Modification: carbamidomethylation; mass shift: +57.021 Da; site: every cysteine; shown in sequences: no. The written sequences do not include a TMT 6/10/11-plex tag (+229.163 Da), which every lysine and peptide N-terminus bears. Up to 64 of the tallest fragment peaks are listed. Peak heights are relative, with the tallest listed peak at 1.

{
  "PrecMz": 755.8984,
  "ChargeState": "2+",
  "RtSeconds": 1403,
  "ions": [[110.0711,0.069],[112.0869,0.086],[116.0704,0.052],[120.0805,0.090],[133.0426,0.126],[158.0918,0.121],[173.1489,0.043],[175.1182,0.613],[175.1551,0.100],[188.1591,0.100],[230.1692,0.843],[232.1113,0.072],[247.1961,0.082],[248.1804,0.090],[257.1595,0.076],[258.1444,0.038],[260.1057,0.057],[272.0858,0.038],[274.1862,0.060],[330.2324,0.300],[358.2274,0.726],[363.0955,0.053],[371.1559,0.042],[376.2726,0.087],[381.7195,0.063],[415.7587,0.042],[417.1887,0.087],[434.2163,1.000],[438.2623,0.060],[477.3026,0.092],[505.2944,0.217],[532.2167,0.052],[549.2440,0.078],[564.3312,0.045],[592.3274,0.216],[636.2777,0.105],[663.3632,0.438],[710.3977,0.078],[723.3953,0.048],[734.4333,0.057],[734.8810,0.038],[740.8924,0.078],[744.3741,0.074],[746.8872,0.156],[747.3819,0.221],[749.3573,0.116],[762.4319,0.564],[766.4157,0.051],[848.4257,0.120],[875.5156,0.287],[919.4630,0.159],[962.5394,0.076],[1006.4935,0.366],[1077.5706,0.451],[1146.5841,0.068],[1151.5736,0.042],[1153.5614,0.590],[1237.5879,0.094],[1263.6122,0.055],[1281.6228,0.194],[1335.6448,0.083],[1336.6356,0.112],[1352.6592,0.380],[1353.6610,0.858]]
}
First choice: QFSAVLSDCVR
Assignment confidence: near certain, 99%
Monoisotopic mass: 1509.7813 Da; Precursor mass error: +0.7 ppm; Share of listed intensity explained: 74%; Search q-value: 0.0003
Assigned peaks: Imm-R-NH3 at 112.0869; Imm-F at 120.0805; Imm-C(cam) at 133.0426; y1-NH3 at 158.0918; y1 at 175.1182; intact tag at 230.1692; int(CV-CO) at 232.1113; y2-NH3 at 257.1595; int(SAV) at 258.1444; int(CV) at 260.1057; y2 at 274.1862; a1 at 330.2324; b1 at 358.2274; int(SDC) at 363.0955; y3-NH3 at 417.1887; y3 at 434.2163; a2 at 477.3026; b2 at 505.2944; y4-NH3 at 532.2167; y4 at 549.2440; a3 at 564.3312; b3 at 592.3274; y5 at 636.2777; b4 at 663.3632; a5 at 734.4333; precursor-H2O(2+) at 746.8872; precursor-NH3(2+) at 747.3819; y6 at 749.3573; b5 at 762.4319; y7 at 848.4257; b6 at 875.5156; y8 at 919.4630; b7 at 962.5394; y9 at 1006.4935; b8 at 1077.5706; y10 at 1153.5614

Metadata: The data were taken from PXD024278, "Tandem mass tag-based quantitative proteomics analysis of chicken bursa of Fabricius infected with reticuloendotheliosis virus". Organism: Gallus gallus. The study examines how reticuloendotheliosis virus infection changes the proteome of the chicken bursa of Fabricius over time. Uninfected control chickens were compared with chickens 7, 14, 21 and 28 days after intraperitoneal infection, three chickens per group, using TMT labelling with all groups pooled in each multiplexed set. Conditions of this sample: strain: specific-pathogen-free chicken; material: bursa of Fabricius; fraction: 8. Enzyme used for proteolysis: trypsin. Setup: Q Exactive Plus, HCD.